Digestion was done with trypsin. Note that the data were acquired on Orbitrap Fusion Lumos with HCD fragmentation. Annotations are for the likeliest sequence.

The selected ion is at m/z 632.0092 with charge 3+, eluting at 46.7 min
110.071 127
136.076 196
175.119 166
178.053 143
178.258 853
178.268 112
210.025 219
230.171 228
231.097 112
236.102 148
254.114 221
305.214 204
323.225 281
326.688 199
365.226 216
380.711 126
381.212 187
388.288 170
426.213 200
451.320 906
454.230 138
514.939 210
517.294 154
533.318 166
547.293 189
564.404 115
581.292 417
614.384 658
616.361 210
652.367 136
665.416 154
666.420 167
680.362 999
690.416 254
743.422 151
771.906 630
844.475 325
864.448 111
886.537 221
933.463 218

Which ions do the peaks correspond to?
136.076 immonium Y | 305.214 tag ion | 451.320 y1 | 517.294 b2-CH4SO | 581.292 b2 | 614.384 y2 | 616.361 b3-CH4SO | 652.367 a3 | 680.362 b3 | 743.422 y3 | 844.475 y4 | 864.448 b5 | 933.463 b6-H2O

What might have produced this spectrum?
[+304.2071]-M[+15.9949]EVPSSVTEYK[+304.2071]
Certainty: 0.99